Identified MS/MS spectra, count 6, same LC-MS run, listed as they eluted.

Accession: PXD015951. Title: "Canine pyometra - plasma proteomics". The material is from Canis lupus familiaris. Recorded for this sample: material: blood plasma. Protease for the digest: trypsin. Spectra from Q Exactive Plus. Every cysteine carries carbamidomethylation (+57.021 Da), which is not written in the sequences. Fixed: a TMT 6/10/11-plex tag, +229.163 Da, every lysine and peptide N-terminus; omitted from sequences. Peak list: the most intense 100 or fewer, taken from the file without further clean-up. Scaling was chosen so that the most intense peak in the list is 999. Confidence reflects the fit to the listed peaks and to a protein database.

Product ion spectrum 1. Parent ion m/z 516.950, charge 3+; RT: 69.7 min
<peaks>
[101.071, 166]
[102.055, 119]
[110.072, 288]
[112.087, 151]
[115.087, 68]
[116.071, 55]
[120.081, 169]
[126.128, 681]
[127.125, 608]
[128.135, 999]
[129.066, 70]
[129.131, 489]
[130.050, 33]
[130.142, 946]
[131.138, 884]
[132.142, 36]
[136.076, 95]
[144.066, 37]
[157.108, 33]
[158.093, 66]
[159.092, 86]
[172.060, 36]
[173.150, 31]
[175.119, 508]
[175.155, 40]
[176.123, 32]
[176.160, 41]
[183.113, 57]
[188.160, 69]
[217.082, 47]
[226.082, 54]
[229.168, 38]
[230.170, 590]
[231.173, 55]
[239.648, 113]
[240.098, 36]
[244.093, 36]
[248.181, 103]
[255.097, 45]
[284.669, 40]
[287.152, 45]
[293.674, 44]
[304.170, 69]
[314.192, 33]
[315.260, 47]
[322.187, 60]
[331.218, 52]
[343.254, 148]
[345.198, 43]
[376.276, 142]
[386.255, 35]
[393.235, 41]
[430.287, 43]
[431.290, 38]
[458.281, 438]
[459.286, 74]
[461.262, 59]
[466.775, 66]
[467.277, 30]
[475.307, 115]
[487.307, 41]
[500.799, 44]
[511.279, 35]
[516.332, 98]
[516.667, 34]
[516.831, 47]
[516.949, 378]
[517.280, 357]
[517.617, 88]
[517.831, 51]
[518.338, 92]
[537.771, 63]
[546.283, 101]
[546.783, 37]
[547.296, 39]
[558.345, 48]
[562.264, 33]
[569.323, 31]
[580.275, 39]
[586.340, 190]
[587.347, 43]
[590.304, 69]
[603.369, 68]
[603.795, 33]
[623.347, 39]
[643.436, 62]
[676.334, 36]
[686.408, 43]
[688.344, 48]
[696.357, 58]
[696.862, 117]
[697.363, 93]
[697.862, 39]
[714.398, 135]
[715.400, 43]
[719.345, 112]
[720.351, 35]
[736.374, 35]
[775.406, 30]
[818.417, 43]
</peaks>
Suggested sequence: LDQQVEEFRR
Match confidence: 99%
Labelled peaks:
  128.135 reporter
  130.142 reporter
  131.138 reporter
  126.128 reporter
  127.125 reporter
  230.170 tag ion
  175.119 y1
  129.131 reporter
  458.281 b2
  516.949 parent+++
  517.280 parent+++ iso1
  586.340 b3
  120.081 F immonium
  101.071 Q immonium
  112.087 R-NH3 immonium
  343.254 b1
  714.398 b4
  102.055 E immonium
  239.648 y3++
  719.345 y5-NH3
  546.283 y8++
  517.617 parent+++ iso2
  459.286 b2 iso1
  590.304 y4-NH3
  304.170 y4++
  158.093 y1-NH3
  537.771 y8-NH3++
  461.262 y3-NH3
  231.173 tag ion iso1
  331.218 y2
  558.345 a3
  315.260 a1
  818.417 y6-NH3
  686.408 a4
  430.287 a2
  715.400 b4 iso1
  587.347 b3 iso1
  546.783 y8++ iso1
  132.142 reporter iso1
  736.374 y5
  720.351 y5-NH3 iso1
  511.279 parent-NH3+++
  603.795 y9++
  314.192 y2-NH3
  562.264 internal EEFR
  157.108 y1-H2O
  176.123 y1 iso1

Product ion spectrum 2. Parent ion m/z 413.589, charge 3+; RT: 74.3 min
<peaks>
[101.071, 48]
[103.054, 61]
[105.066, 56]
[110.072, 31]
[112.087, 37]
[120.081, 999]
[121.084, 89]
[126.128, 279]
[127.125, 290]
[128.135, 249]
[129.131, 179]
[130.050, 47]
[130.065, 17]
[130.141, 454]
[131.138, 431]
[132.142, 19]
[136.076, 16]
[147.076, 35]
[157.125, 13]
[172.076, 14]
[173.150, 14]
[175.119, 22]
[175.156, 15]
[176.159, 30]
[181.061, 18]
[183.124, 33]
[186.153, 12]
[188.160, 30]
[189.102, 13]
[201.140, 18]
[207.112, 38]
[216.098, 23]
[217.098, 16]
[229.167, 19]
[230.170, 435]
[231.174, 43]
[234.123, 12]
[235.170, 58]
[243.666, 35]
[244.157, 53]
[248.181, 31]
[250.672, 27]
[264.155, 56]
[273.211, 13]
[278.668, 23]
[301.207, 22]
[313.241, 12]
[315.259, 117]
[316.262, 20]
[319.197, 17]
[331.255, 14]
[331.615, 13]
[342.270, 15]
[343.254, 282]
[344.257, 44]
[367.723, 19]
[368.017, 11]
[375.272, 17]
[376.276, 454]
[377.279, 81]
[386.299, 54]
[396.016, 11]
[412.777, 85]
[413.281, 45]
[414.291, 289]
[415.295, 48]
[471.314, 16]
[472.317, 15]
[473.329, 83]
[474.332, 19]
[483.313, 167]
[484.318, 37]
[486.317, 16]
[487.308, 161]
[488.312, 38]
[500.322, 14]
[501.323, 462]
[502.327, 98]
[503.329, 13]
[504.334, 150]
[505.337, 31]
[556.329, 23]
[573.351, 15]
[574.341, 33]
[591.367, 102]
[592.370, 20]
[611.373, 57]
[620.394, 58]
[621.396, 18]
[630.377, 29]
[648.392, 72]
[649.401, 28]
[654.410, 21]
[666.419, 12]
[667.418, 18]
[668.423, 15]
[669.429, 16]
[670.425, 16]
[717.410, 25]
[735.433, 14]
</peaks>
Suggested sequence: IASFSQK
Match confidence: 95%
Labelled peaks:
  120.081 F immonium
  501.323 b3
  376.276 y1
  130.141 reporter
  230.170 tag ion
  131.138 reporter
  127.125 reporter
  343.254 b1
  126.128 reporter
  128.135 reporter
  129.131 reporter
  483.313 b3-H2O
  487.308 y2-NH3
  504.334 y2
  315.259 a1
  591.367 y3
  502.327 b3 iso1
  121.084 F immonium iso1
  473.329 a3
  377.279 y1 iso1
  648.392 b4
  620.394 a4
  386.299 a2
  244.157 y2-NH3++
  101.071 Q immonium
  344.257 b1 iso1
  231.174 tag ion iso1
  488.312 y2-NH3 iso1
  484.318 b3-H2O iso1
  574.341 y3-NH3
  505.337 y2 iso1
  630.377 b4-H2O
  649.401 b4 iso1
  717.410 b5-H2O
  216.098 internal SQ
  592.370 y3 iso1
  316.262 a1 iso1
  474.332 a3 iso1
  132.142 reporter iso1
  621.396 a4 iso1
  573.351 y3-H2O
  503.329 b3 iso2

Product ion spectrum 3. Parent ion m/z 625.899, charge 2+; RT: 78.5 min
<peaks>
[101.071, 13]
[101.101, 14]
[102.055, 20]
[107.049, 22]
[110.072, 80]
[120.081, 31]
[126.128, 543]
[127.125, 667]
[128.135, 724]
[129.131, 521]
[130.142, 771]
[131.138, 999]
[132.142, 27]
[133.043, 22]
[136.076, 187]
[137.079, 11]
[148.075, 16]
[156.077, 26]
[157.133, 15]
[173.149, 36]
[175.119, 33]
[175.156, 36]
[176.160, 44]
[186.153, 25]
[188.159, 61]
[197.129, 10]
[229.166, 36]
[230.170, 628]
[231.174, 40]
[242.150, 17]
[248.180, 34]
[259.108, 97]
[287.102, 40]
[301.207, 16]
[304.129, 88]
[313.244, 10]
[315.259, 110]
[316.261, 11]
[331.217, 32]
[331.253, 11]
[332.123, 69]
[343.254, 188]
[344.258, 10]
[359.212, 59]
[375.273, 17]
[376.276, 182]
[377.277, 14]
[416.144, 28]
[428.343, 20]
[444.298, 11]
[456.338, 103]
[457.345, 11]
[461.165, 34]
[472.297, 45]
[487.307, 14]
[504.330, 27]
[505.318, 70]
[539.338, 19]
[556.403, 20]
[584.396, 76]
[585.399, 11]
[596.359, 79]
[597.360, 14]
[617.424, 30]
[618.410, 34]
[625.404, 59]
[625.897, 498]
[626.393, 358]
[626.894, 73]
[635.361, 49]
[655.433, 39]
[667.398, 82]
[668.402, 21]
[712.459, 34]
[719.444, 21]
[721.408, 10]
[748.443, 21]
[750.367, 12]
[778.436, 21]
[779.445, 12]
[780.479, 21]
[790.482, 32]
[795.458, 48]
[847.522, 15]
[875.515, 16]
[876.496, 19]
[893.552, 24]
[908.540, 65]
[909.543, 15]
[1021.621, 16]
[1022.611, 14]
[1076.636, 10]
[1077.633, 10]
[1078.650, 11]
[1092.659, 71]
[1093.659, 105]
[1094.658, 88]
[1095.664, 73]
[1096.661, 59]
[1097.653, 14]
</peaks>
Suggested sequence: LLQAGYK
Match confidence: 99%
Labelled peaks:
  131.138 reporter
  130.142 reporter
  128.135 reporter
  127.125 reporter
  230.170 tag ion
  126.128 reporter
  129.131 reporter
  625.897 parent++
  626.393 parent++ iso1
  343.254 b1
  136.076 Y immonium
  376.276 y1
  315.259 a1
  456.338 b2
  667.398 y4
  596.359 y3
  584.396 b3
  626.894 parent++ iso2
  908.540 y6
  795.458 y5
  231.174 tag ion iso1
  655.433 b4
  712.459 b5
  132.142 reporter iso1
  778.436 y5-NH3
  668.402 y4 iso1
  428.343 a2
  556.403 a3
  539.338 y2
  875.515 b6
  847.522 a6
  909.543 y6 iso1
  377.277 y1 iso1
  597.360 y3 iso1
  101.071 Q immonium
  779.445 y5-NH3 iso1
  457.345 b2 iso1
  316.261 a1 iso1
  585.399 b3 iso1
  137.079 Y immonium iso1
  344.258 b1 iso1

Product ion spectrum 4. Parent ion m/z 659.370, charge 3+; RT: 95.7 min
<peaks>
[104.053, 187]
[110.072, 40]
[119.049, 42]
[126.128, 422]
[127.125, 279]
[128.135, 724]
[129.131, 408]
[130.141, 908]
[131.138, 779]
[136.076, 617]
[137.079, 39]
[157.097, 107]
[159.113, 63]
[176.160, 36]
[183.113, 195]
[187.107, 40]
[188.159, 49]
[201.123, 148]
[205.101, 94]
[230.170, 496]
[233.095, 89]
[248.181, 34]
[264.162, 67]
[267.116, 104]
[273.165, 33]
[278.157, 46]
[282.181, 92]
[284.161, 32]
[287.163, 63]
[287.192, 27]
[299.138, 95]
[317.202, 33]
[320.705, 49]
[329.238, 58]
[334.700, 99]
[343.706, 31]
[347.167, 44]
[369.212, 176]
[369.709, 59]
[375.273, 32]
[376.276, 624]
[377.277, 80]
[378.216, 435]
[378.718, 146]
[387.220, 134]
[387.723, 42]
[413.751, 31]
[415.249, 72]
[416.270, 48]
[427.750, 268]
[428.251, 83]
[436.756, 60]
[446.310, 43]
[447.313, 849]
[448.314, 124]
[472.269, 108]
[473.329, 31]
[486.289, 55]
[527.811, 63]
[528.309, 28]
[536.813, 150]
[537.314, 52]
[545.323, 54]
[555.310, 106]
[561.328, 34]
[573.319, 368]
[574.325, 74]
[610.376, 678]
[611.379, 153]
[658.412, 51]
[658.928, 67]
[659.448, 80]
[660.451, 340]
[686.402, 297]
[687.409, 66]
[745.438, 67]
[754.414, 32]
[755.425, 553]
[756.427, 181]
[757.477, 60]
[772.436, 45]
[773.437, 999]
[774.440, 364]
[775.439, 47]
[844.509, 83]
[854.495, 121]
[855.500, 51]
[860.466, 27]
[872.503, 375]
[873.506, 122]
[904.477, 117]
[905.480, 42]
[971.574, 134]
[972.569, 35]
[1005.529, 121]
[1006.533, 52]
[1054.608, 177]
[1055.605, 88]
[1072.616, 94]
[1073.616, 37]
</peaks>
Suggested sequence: GQGTLSVVTMYYAK
Match confidence: 99%
Labelled peaks:
  773.437 b6
  130.141 reporter
  447.313 y2
  131.138 reporter
  128.135 reporter
  610.376 y3
  376.276 y1
  136.076 Y immonium
  755.425 b6-H2O
  230.170 tag ion
  126.128 reporter
  129.131 reporter
  872.503 b7
  573.319 b4
  774.440 b6 iso1
  686.402 b5
  127.125 reporter
  183.113 internal LS-H2O
  104.053 M immonium
  756.427 b6-H2O iso1
  1054.608 b9-H2O
  611.379 y3 iso1
  201.123 internal LS
  387.220 y4++
  971.574 b8
  448.314 y2 iso1
  873.506 b7 iso1
  854.495 b7-H2O
  1005.529 y6
  904.477 y5
  472.269 b3
  555.310 b4-H2O
  205.101 internal TM-CO
  1072.616 b9
  233.095 internal TM
  1055.605 b9-H2O iso1
  844.509 a7
  377.277 y1 iso1
  574.325 b4 iso1
  415.249 b2
  745.438 a6
  687.409 b5 iso1
  159.113 internal SV-CO
  545.323 a4
  1006.533 y6 iso1
  855.500 b7-H2O iso1
  658.412 a5
  775.439 b6 iso2
  387.723 y4++ iso1
  905.480 y5 iso1
  187.107 internal SV
  137.079 Y immonium iso1
  1073.616 b9 iso1
  972.569 b8 iso1
  287.192 b1

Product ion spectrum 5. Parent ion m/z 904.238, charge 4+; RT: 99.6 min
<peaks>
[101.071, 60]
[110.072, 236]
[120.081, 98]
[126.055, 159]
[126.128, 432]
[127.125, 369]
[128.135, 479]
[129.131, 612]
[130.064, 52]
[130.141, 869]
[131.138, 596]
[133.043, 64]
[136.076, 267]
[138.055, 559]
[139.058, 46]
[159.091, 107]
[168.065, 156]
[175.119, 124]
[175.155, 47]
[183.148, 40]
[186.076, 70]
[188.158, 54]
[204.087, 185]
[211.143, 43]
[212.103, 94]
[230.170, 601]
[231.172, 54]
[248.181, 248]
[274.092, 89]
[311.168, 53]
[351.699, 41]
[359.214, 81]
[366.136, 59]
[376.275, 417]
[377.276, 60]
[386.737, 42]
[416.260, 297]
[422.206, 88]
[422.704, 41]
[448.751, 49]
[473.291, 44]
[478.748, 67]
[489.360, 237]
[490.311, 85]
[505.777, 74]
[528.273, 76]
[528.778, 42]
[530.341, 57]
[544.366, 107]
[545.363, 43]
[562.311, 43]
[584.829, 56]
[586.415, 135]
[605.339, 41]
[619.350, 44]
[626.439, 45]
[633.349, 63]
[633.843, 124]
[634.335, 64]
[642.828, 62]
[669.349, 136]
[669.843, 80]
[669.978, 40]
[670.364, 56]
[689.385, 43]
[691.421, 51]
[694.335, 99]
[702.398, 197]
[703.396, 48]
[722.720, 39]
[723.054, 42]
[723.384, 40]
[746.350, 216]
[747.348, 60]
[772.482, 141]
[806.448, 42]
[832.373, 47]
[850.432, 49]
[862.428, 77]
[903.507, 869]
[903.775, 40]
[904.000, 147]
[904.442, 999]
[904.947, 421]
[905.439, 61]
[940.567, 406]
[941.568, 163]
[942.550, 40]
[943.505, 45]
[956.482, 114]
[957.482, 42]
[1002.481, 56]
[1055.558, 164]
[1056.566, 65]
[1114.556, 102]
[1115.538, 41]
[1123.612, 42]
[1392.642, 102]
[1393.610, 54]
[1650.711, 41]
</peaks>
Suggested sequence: HSTVLENLPNKADLDQYELLCPDNK
Match confidence: 90%
Labelled peaks:
  130.141 reporter
  129.131 reporter
  230.170 tag ion
  131.138 reporter
  128.135 reporter
  126.128 reporter
  376.275 y1
  127.125 reporter
  136.076 Y immonium
  110.072 H immonium
  746.350 y10-NH3++
  702.398 y4
  490.311 y2
  862.428 y5
  505.777 b7++
  133.043 C(cam) immonium
  101.071 Q immonium
  377.276 y1 iso1
  231.172 tag ion iso1
  448.751 b6++
  703.396 y4 iso1
  473.291 y2-NH3
  562.311 b8++
  1123.612 b8
  605.339 y3
  351.699 y4++

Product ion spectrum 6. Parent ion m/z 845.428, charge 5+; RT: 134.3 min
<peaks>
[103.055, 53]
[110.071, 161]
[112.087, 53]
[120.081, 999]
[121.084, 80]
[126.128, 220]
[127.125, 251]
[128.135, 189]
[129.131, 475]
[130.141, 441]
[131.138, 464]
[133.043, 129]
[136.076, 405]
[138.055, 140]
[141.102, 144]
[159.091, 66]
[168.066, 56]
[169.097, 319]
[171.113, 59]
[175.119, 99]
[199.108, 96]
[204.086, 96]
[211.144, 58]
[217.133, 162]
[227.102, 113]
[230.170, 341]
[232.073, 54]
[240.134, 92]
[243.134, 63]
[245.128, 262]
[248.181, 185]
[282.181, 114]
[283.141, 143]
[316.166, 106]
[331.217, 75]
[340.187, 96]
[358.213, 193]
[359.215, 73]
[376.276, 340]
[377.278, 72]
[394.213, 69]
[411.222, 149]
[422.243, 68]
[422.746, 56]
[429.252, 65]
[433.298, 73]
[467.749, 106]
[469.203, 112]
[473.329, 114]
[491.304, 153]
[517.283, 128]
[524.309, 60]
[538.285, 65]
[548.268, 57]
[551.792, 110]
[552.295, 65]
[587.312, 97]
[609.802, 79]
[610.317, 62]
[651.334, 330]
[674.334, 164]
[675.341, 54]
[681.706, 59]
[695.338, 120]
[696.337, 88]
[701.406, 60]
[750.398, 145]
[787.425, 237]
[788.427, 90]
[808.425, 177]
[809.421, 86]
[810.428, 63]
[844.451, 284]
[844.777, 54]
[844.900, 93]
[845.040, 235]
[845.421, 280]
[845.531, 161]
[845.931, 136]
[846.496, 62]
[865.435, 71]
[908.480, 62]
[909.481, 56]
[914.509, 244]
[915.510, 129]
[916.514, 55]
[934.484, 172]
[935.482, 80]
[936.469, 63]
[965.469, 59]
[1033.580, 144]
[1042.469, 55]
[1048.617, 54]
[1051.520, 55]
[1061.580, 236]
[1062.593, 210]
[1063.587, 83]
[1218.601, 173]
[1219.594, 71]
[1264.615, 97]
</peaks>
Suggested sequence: TPMDIFVCAYFMPAAPTPELPAIELPANADVCDK
Match confidence: 90%
Labelled peaks:
  120.081 F immonium
  129.131 reporter
  131.138 reporter
  130.141 reporter
  136.076 Y immonium
  230.170 tag ion
  376.276 y1
  651.334 y3
  845.421 parent^5
  127.125 reporter
  787.425 b5
  126.128 reporter
  128.135 reporter
  1218.601 y9
  934.484 b6
  674.334 b4
  491.304 y2
  411.222 internal ELPA
  750.398 y4
  283.141 internal PAN
  133.043 C(cam) immonium
  282.181 internal LPA
  469.203 internal PANAD
  1264.615 b9
  340.187 internal PEL
  240.134 internal PAA
  788.427 b5 iso1
  121.084 F immonium iso1
  935.482 b6 iso1
  609.802 y9++
  331.217 b1
  377.278 y1 iso1
  865.435 y5
  1219.594 y9 iso1
  538.285 internal PTPEL
  936.469 y6
  524.309 internal PAIEL
  675.341 b4 iso1